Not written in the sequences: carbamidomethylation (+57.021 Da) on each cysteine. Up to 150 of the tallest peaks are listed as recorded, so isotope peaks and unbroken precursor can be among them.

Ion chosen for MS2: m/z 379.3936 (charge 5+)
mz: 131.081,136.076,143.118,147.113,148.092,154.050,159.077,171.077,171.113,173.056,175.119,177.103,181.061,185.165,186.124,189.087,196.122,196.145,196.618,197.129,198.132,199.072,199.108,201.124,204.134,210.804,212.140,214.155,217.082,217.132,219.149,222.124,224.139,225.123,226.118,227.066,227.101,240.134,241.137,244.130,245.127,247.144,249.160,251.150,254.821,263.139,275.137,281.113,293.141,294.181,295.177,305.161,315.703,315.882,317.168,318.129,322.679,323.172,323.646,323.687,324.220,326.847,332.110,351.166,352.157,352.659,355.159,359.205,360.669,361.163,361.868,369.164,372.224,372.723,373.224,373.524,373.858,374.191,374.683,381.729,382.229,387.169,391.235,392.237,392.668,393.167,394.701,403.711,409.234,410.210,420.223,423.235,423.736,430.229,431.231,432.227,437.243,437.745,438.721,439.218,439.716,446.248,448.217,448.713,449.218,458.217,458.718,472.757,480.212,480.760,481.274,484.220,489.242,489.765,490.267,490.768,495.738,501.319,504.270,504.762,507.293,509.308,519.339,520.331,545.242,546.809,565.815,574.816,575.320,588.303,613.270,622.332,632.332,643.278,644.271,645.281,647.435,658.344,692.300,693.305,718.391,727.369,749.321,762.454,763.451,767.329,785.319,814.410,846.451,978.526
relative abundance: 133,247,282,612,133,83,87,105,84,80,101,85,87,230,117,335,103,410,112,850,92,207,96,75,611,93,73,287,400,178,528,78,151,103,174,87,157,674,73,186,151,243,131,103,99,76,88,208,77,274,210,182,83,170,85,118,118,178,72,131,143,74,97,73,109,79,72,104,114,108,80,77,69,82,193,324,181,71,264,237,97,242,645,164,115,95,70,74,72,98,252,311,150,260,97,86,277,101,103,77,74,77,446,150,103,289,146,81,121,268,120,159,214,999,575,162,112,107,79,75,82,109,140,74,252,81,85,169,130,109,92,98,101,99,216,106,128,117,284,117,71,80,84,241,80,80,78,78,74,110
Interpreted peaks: -
Potential peptides: no peptide assigned
Measured neutral mass: 1891.932 Da

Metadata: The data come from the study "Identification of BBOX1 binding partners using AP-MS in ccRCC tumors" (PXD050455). Source organism: Homo sapiens. Protease for the digest: trypsin. The peptide ions were fragmented by HCD; the mass spectrometer was Q Exactive HF.